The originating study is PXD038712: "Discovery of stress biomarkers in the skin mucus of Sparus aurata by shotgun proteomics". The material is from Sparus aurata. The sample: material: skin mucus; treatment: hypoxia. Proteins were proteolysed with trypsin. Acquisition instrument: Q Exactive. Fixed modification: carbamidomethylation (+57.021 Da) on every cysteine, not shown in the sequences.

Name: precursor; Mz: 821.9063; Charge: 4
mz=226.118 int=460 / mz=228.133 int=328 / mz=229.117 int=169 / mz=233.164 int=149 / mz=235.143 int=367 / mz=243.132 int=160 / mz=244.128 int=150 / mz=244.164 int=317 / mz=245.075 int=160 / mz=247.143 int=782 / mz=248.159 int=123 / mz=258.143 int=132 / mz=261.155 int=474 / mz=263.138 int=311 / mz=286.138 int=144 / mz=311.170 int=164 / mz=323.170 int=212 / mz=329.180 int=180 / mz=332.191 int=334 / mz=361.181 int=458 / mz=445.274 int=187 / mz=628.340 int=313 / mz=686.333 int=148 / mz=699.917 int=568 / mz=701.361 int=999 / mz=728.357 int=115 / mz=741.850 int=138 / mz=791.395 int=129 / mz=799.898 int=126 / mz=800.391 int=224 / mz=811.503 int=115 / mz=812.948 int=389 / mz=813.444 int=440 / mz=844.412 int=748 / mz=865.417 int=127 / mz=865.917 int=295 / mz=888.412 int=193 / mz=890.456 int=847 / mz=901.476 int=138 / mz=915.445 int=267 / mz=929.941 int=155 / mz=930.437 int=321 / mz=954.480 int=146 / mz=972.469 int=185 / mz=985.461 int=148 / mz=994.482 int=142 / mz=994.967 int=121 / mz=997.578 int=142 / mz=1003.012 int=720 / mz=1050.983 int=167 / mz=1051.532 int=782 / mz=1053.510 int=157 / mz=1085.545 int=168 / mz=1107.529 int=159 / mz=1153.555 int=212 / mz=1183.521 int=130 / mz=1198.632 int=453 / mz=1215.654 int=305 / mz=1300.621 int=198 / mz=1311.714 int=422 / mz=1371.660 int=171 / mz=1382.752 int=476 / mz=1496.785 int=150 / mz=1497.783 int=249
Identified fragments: a2 at 235.143, y2 at 248.159, b2 at 263.138, int(PPQ) at 323.170, y18(3+) at 701.361, b8-H2O at 888.412, y15(2+) at 890.456, y16(2+) at 954.480, y8 at 985.461, y17(2+) at 1003.012, y18(2+) at 1051.532, b10 at 1183.521
Ranking:
#1 VYLENGETYNPPQPTVRPLMTEVCTFTK (90%)
Modified residues: only the fixed ones; Calculated mass: 3283.5893 Da; Precursor error: +2.1 ppm; Share of listed intensity explained: 27%; Bond coverage: 7 of 27; Taxon: Sparus aurata; Stretches of unproven order: V1-Y2, L3-N10, P14-M20, T21-F26, T27-K28
Apparently also in the isolation window: LNTVSMWVQLQVPK [z=2] - b2 at 228.133, y2 at 244.164, b3 at 329.180, y7 at 811.503, y8 at 997.578, y10 at 1215.654, b13 at 1496.785